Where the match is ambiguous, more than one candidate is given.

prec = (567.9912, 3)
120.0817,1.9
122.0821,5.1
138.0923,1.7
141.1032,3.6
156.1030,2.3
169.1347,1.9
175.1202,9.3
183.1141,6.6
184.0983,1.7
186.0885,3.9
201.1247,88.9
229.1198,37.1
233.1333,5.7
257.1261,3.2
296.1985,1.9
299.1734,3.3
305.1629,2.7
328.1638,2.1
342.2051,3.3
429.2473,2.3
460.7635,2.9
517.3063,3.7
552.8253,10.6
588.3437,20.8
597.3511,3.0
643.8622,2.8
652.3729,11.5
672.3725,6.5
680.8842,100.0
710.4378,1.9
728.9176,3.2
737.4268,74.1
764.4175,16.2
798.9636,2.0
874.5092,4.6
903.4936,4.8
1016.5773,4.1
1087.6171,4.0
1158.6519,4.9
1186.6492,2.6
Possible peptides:
1. DLLGQAAIRPLTMFR [99%]
Mods: none
Chemical formula: C76H128N22O20S
Precursor error: +7.1 ppm
Bond coverage: 9 of 14
Residues whose order the peaks leave open: D1-L2, P10-F14
Annotation:
mz,ion
680.8842,y12²⁺
201.1247,a2
737.4268,y13²⁺
229.1198,b2
588.3437,y10²⁺
764.4175,y6
652.3729,y11²⁺
552.8253,y9²⁺
175.1202,y1
672.3725,y12-NH3²⁺
1158.6519,y10-NH3
903.4936,y7-NH3
1016.5773,y8-NH3
1087.6171,y9-NH3
186.0885,int GQ
517.3063,y8²⁺
299.1734,int LGQ
342.2051,b3
728.9176,y13-NH3²⁺
257.1261,int GQA
460.7635,y7²⁺
643.8622,y11-NH3²⁺
305.1629,y2-NH3
328.1638,int GQAA
120.0817,imm F

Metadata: Organisms in this study: Ixodes scapularis and Oryctolagus cuniculus. Experimental condition: extract: urea protein extract, trypsin digest. Cleaved with trypsin. The mass spectrometer was Q Exactive HF.